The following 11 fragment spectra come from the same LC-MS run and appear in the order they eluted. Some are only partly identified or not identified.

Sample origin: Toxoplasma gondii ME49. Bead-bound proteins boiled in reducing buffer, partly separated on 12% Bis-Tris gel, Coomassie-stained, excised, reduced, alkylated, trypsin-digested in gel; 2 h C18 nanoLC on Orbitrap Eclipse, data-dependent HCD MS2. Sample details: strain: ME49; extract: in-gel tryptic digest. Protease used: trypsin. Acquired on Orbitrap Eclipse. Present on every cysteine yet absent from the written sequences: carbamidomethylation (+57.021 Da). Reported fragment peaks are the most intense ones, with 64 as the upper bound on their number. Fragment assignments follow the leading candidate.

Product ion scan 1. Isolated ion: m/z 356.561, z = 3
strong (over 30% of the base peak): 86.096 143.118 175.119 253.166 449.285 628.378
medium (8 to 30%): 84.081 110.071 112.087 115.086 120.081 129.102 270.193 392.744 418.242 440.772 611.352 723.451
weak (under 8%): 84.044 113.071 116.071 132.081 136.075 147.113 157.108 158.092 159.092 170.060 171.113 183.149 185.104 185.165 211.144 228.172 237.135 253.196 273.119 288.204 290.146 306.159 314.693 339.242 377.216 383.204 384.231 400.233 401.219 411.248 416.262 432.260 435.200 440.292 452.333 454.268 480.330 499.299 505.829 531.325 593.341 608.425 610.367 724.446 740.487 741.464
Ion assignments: L/I immonium = 86.096, y7^2 = 449.285, a2 = 143.118, y1 = 175.119, y5 = 628.378, K-NH3 immonium = 84.081, LR internal = 270.193, y7-NH3^2 = 440.772, y6^2 = 392.744, y3 = 418.242, R-NH3 immonium = 112.087, y5-NH3 = 611.352, y2 = 290.146, PL internal = 211.144, y5^2 = 314.693, PL-CO internal = 183.149, y4 = 531.325, y1-NH3 = 158.092, b2 = 171.113, y6-NH3^2 = 384.231, y3-H2O = 400.233, y5-H2O = 610.367, y8^2 = 505.829, PLKD internal = 454.268, LLRP internal = 480.330, y2-NH3 = 273.119, y1-H2O = 157.108, y3-NH3 = 401.219, PLK internal = 339.242
Call: GLLRPLKDR
Estimated confidence: 99%
Matched intensity: 72%; Bonds covered: 8 of 8; Neutral mass: 1066.661 Da

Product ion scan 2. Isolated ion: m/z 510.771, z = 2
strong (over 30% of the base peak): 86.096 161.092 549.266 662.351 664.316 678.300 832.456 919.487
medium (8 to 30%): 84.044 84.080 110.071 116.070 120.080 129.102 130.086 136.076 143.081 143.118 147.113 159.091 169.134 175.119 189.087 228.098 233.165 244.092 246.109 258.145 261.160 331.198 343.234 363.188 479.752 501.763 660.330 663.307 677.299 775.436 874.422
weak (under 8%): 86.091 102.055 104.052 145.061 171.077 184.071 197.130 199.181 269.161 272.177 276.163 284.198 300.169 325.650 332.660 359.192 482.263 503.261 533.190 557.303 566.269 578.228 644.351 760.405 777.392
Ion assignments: y7 = 832.456, L/I immonium = 86.096, y5 = 662.351, a2 = 161.092, y4 = 549.266, y8 = 919.487, b2 = 189.087, b3-H2O = 228.098, y3 = 363.188, y1 = 147.113, y1-H2O = 129.102, b3 = 246.109, y6 = 775.436, y1-NH3 = 130.086, y2-H2O = 258.145, a4 = 331.198, parent-H2O^2 = 501.763, K-NH3 immonium = 84.080, b8 = 874.422, E-H2O immonium = 84.044, W immonium = 159.091, b4 = 359.192, b2-H2O = 171.077, GII internal = 284.198, E immonium = 102.055, IW internal = 300.169, SG internal = 145.061, IW-CO internal = 272.177
Call: TSGIIWSEK
Estimated confidence: 99%
Matched intensity: 64%; Bonds covered: 7 of 8; Neutral mass: 1019.527 Da

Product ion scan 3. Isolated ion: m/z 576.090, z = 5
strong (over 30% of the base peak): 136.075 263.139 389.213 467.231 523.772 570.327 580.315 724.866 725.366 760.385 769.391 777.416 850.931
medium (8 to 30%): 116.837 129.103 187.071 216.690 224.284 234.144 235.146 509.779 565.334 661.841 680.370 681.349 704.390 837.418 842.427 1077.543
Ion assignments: Y immonium = 136.075, y7 = 777.416, YV internal = 263.139, b14^2 = 769.391, y7^2 = 389.213, b10^2 = 580.315, y7-NH3 = 760.385, b15^2 = 850.931, b13-NH3^2 = 725.366, b13-H2O^2 = 724.866, b8^2 = 467.231, b9^2 = 523.772, YV-CO internal = 235.146, y6 = 680.370, y5 = 565.334, b11^2 = 661.841, y2 = 234.144, b12-H2O^2 = 681.349, GE internal = 187.071, y1-H2O = 129.103
Call: KSVTENHHLIYGSAYVGENPDAFISK
Estimated confidence: 45%
Other contenders: KSVTENHHLIYGSAYVGENPDAFLSK, 45%
Neutral mass: 2875.414 Da

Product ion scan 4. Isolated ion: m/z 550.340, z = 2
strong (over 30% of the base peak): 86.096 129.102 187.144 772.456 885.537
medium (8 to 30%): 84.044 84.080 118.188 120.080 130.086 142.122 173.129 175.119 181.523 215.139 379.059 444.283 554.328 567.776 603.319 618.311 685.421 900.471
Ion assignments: L/I immonium = 86.096, y7 = 772.456, y1-H2O = 129.102, y8 = 885.537, a2 = 187.144, y4 = 444.283, b2 = 215.139, K-NH3 immonium = 84.080, y6 = 685.421, Q-NH3 immonium = 84.044, y1-NH3 = 130.086, y5-H2O = 554.328
Call: LTISIQPSIK
Estimated confidence: 90%
Matched intensity: 72%; Bonds covered: 4 of 9; Neutral mass: 1098.665 Da

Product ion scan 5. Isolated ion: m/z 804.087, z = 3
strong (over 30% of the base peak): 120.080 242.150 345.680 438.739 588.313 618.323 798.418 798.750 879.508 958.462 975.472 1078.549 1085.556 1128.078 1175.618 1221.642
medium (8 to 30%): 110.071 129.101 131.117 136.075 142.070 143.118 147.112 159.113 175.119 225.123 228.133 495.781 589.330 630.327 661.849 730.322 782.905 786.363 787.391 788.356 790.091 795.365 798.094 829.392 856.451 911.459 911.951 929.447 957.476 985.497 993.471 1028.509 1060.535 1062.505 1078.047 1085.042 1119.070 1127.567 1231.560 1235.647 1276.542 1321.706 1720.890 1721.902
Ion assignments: parent-NH3^3 isotope = 798.750, y10^2 = 618.323, b11 = 1175.618, y5^2 = 345.680, parent-NH3^3 = 798.418, b11^2 = 588.313, y8-NH3 = 958.462, y19^2 isotope = 1078.549, b2-NH3^2 = 120.080, y20^2 isotope = 1128.078, y8 = 975.472, b8^2 = 438.739, y19^2 = 1078.047, y1 = 175.119, y20-NH3^2 = 1119.070, b16 isotope = 1721.902, y20^2 = 1127.567, b12^2 = 661.849, y6-NH3 = 788.356, b16 = 1720.890, y8-H2O = 957.476, y10 = 1235.647, H immonium = 110.071, y16^2 = 911.459, parent-H2O^3 = 798.094
Call: RVPHVSEALADFIGLDEETRR
Estimated confidence: 90%
Matched intensity: 56%; Bonds covered: 9 of 20; Neutral mass: 2409.239 Da

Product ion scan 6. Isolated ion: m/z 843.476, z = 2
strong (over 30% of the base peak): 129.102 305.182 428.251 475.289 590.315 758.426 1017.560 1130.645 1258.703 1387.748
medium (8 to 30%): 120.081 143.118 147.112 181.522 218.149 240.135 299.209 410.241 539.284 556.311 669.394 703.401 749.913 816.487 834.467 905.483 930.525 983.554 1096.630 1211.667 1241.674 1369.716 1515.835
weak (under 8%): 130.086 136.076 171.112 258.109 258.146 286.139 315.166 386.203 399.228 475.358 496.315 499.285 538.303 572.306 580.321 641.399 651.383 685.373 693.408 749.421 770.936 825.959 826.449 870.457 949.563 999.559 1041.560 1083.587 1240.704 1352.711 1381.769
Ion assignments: y1-H2O = 129.102, y10 = 1017.560, y13 = 1387.748, y14^2 = 758.426, y11 = 1130.645, y12 = 1258.703, y5 = 475.289, y6 = 590.315, y3 = 305.182, b4 = 428.251, y7 = 703.401, y9 = 930.525, y12-NH3 = 1241.674, b6 = 669.394, parent-H2O^2 = 834.467, y8 = 816.487, b4-H2O = 410.241, a2 = 143.118, b5 = 556.311, b11 = 1211.667, y14-NH3^2 = 749.913, KE-H2O internal = 240.135, y1 = 147.112, b5-NH3 = 539.284, y2 = 218.149, b3 = 299.209, b9 = 983.554, b10 = 1096.630, y14 = 1515.835, KE internal = 258.146, y14-H2O^2 = 749.421, y12-H2O = 1240.704, b5-H2O = 538.303, KEQ internal = 386.203, LDG internal = 286.139, b6-H2O = 651.383, b2 = 171.112, y10-H2O = 999.559, IKEQ internal = 499.285, y1-NH3 = 130.086, b13 = 1381.769, LSN internal = 315.166, y6-H2O = 572.306, EQ internal = 258.109, a6 = 641.399, y13-H2O^2 = 685.373
Call: GIKEQLSNLLDGLSAK
Estimated confidence: 99%
Matched intensity: 89%; Bonds covered: 13 of 15; Neutral mass: 1684.937 Da

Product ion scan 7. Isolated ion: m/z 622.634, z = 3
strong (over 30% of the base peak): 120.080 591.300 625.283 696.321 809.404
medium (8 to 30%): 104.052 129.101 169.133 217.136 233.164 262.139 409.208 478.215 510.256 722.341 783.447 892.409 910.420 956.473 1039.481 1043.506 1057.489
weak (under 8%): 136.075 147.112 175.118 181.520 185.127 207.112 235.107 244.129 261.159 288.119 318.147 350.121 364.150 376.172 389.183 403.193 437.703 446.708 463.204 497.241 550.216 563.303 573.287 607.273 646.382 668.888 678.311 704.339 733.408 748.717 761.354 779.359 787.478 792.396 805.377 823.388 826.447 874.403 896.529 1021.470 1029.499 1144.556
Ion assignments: y6 = 696.321, y7 = 809.404, F immonium = 120.080, b5 = 591.300, y5 = 625.283, y4 = 510.256, b9 = 1057.489, b8-H2O = 892.409, y8 = 956.473, b8 = 910.420, b6 = 722.341, b9-H2O = 1039.481, y9 = 1043.506, y2 = 262.139, y3 = 409.208, y1-H2O = 129.101, b4 = 478.215, FI-CO internal = 233.164, M immonium = 104.052, b7-H2O = 805.377, y10 = 1144.556, b7 = 823.388, SF-CO internal = 207.112, y6-H2O = 678.311, y1 = 147.112, ADT internal = 288.119, DTF internal = 364.150, SMM internal = 350.121, a5 = 563.303, b8-H2O^2 = 446.708, b5-H2O = 573.287, SMMI internal = 463.204, b7-H2O^2 = 403.193, SF internal = 235.107, y2-H2O = 244.129, IA internal = 185.127, y5-H2O = 607.273, FI internal = 261.159, MMI internal = 376.172, a9 = 1029.499
Call: KSMMIMTSFIADTFDK
Estimated confidence: 99%
Matched intensity: 84%; Bonds covered: 12 of 15; Neutral mass: 1864.880 Da

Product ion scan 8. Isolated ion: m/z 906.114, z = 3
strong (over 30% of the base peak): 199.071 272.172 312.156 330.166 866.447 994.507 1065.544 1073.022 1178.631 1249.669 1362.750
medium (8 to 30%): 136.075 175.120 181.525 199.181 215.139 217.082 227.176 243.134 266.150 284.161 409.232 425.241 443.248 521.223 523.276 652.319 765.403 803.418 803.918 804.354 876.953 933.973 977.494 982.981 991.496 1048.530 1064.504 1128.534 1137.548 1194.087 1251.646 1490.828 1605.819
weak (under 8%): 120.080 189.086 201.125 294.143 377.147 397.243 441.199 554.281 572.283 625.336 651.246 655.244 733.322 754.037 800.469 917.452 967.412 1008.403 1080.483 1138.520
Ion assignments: y9 = 1065.544, y11 = 1249.669, y10 = 1178.631, b3-H2O = 312.156, y8 = 994.507, y2 = 272.172, y18^2 = 1073.022, y7 = 866.447, b3 = 330.166, b2-H2O = 199.071, y12 = 1362.750, b2 = 217.082, y19^2 = 1137.548, LE internal = 243.134, y5 = 652.319, y17^2 = 991.496, y6 = 765.403, b4-H2O = 425.241, y20^2 = 1194.087, y13 = 1490.828, y16^2 = 933.973, y3 = 409.232, y19-H2O^2 = 1128.534, y4 = 523.276, y14^2 isotope = 803.918, y14 = 1605.819, y18-NH3^2 = 1064.504, y14^2 = 803.418, IL-CO internal = 199.181, y8-NH3 = 977.494, y15^2 = 876.953, y1 = 175.120, Y immonium = 136.075, y17-NH3^2 = 982.981, b4 = 443.248, TL internal = 215.139, y9-NH3 = 1048.530, IL internal = 227.176, LEYD internal = 521.223, DNF internal = 377.147, y11^2 = 625.336, F immonium = 120.080, b5-H2O = 554.281, b5 = 572.283, a2 = 189.086, SI internal = 201.125
Call: ESILEYDNFDQLALAQTLENHPR
Estimated confidence: 99%
Matched intensity: 88%; Bonds covered: 21 of 22; Neutral mass: 2715.320 Da

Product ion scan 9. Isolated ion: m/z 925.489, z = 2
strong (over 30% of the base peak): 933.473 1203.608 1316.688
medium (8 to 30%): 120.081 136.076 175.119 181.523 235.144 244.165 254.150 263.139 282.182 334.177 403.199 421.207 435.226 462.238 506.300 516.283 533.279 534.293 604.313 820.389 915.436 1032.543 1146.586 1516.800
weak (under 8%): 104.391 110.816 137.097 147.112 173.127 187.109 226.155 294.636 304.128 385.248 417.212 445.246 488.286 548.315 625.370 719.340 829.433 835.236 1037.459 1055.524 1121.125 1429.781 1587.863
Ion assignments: y12 = 1203.608, y13 = 1316.688, y9 = 933.473, b2 = 263.139, y2 = 244.165, y11 = 1146.586, a2 = 235.144, y8 = 820.389, b4-H2O = 403.199, Y immonium = 136.076, y10 = 1032.543, y4 = 462.238, y6 = 604.313, b5-H2O = 516.283, y15 = 1516.800, b5 = 534.293, YASL internal = 435.226, a5 = 506.300, b3 = 334.177, b4 = 421.207, y5 = 533.279, y7 = 719.340, y14 = 1429.781, ASLI internal = 385.248, y2-H2O = 226.155, y1 = 147.112
Call: VYASLIGNVLTDAASMPK
Estimated confidence: 99%
Matched intensity: 74%; Bonds covered: 15 of 17; Neutral mass: 1848.963 Da

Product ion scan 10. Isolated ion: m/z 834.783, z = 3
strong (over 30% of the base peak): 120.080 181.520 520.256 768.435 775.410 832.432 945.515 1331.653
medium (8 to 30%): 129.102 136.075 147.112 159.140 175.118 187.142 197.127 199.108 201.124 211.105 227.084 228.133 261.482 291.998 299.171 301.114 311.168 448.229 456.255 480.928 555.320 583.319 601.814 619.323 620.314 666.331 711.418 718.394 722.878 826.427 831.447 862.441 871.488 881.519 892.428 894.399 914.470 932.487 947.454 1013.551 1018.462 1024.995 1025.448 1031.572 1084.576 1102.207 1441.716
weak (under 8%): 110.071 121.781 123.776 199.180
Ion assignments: y8 = 832.432, y8-CH4SO = 768.435, y4 = 520.256, y9 = 945.515, y7 = 775.410, F immonium = 120.080, b14 = 1331.653, b2 = 228.133, y5 = 619.323, y4-CH4SO = 456.255, y9-CH4SO = 881.519, b10-H2O = 914.470, b3 = 299.171, a7 = 555.320, y7-CH4SO = 711.418, b10 = 932.487, b11-H2O = 1013.551, y6 = 718.394, NGE internal = 301.114, b7 = 583.319, b9 = 831.447, y1 = 175.118, TV internal = 201.124, VP internal = 197.127, b2-NH3 = 211.105
Call: VQAAGGVFTTVNGELLLGGVVPM(ox)TR
Estimated confidence: 99%
Matched intensity: 57%; Bonds covered: 13 of 24; Neutral mass: 2501.327 Da

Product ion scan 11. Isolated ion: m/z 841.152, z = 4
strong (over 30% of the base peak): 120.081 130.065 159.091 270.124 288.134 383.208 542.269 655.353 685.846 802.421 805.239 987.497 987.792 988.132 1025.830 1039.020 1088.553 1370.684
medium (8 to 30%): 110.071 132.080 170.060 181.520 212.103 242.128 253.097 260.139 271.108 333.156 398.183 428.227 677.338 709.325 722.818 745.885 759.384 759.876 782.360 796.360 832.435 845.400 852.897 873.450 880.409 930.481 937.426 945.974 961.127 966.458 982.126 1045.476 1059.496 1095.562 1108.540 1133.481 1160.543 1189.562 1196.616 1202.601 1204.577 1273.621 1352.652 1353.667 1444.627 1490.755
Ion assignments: y14 = 1370.684, W immonium = 159.091, y25^3 isotope = 988.132, y10 = 987.497, b2-H2O = 270.124, y6 = 655.353, y5 = 542.269, y7 = 802.421, F immonium = 120.081, b2 = 288.134, y25^3 = 987.792, y14^2 = 685.846, b3-H2O = 383.208, y11 = 1088.553, y9 = 930.481, H immonium = 110.071, y12 = 1202.601, b7-H2O = 966.458, y14-NH3 = 1353.667, PN internal = 212.103, y15^2 = 759.384, y21^2 = 1189.562, a2 = 260.139, y14-NH3^2 = 677.338, y4 = 428.227, y8 = 873.450, GGAF internal = 333.156, y13 = 1273.621, PNW internal = 398.183
Call: WTLPNWWYHYLM(ox)HFPANTGGAFINSGHK
Estimated confidence: 99%
Matched intensity: 60%; Bonds covered: 15 of 27; Neutral mass: 3360.579 Da